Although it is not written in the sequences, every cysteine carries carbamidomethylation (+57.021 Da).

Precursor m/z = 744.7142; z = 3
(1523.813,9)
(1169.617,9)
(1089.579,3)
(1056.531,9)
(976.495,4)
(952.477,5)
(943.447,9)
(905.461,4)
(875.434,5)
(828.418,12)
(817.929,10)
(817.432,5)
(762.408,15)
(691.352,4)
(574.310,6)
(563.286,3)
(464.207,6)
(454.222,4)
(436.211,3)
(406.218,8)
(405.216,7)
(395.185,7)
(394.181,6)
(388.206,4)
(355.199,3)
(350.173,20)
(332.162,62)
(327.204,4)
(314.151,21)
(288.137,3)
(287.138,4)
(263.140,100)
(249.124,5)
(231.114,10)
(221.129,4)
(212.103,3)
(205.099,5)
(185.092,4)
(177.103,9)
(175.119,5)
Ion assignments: y1 175.119, a2 177.103, b2 205.099, internal PSGI 355.199, y5 691.352, y13++ 762.408, y14-H2O++ 817.432, y14-NH3++ 817.929, y6 828.418, y7 943.447, y8 1056.531, y9 1169.617, y13 1523.813
Peptide candidates:
#1 GFQTFQPSGILLDHQTWTR, 0.99
Modified residues: none
Chemical formula: C102H150N28O29
Calculated mass: 2231.1124 Da
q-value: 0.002
Source protein: Laminin subunit alpha-3 (LAMA3, Q16787)
Observed mass: 2231.121 Da
Cleavage: one end was not made by the enzyme
Order not fixed by the main ion series: G1-F2, Q3-Q6, P7-I10, Q15-T18

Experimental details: Biological source: Homo sapiens. Experimental condition: material: decellularized lung tissue. Digestion was done with trypsin. Recorded with HCD fragmentation (instrument: Orbitrap Fusion Lumos).